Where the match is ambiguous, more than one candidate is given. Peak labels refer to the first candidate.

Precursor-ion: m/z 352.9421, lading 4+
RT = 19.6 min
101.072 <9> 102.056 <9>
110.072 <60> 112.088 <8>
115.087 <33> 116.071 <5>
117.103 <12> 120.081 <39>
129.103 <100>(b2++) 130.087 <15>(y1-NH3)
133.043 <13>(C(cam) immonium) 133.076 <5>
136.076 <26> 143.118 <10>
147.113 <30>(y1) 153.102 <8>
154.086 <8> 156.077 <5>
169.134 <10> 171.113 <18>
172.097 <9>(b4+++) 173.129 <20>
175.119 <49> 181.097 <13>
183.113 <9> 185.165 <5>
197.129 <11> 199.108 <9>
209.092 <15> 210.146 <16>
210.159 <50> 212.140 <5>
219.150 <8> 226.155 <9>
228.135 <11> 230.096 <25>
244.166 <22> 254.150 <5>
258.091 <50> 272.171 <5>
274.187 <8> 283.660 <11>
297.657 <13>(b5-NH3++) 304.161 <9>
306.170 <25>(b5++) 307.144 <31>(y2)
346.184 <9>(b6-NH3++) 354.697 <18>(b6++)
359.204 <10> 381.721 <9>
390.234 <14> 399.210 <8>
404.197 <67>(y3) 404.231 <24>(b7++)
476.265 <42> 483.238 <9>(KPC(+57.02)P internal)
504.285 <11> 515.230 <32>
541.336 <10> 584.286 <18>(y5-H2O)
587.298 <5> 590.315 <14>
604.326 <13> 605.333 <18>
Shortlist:
1. KKPC(+57.02)PPVPTPC(+57.02)K (confidence 99%)
Modified residues: carbamidomethylation on C4 and carbamidomethylation on C11
Molecular formula: C62H105N17O16S2
Share of listed intensity explained: 32%
Bonds covered: 8 of 11
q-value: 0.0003
Residues the ladder does not order: P3-C4, P8-T9

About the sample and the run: Species: Macrostomum lignano. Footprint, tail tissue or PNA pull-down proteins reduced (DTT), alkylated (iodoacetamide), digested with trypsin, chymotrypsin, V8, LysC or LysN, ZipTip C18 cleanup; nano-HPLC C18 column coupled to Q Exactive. Sample conditions: strain: DV1; material: tail tissue; extract: deglycosylated. Digestion enzyme: trypsin. Note that the data were acquired on Q Exactive with HCD fragmentation.